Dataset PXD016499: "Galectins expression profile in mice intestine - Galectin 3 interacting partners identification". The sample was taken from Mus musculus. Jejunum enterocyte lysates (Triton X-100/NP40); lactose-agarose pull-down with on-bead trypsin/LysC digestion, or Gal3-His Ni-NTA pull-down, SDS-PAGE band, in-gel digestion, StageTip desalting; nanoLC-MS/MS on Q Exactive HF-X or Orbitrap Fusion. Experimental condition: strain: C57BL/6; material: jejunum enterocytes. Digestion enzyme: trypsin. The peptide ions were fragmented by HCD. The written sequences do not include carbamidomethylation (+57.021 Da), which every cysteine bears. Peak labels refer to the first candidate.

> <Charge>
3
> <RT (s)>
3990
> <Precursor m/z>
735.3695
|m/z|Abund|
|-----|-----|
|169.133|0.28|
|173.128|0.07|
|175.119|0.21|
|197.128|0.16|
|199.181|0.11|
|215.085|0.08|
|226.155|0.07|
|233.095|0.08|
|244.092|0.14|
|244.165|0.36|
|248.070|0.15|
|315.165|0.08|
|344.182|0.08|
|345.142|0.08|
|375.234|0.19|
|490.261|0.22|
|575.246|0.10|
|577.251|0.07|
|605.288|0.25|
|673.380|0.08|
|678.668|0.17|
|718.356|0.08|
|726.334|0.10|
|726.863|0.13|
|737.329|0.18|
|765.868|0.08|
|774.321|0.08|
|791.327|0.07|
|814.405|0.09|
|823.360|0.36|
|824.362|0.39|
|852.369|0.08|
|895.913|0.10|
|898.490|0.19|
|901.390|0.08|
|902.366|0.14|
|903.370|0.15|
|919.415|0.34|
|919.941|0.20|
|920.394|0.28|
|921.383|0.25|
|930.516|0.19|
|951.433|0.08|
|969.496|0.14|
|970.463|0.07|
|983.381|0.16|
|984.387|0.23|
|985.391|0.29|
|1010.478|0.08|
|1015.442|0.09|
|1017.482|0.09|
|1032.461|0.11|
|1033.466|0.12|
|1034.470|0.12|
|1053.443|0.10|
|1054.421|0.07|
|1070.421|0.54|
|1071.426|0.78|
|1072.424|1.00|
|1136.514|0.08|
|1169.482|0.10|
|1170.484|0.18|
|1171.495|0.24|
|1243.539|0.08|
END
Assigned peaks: 244.165: y2 +PK; 898.490: y8; 1017.482: y18++; 678.668: y18+++; 814.405: b8; 226.155: y2-H2O
Matches: {"GLPVGMQMHAFHPIDSLEPK": 0.60}
Probably co-isolated: MTVNESEQLVSCSMDDTVR, charge 3, m/z 734.32; its peaks: 175.119: y1; 233.095: b2; 375.234: y3; 490.261: y4; 575.246: b5; 605.288: y5; 791.327: b7; 823.360: y7; 1032.461: b9; 1070.421: y9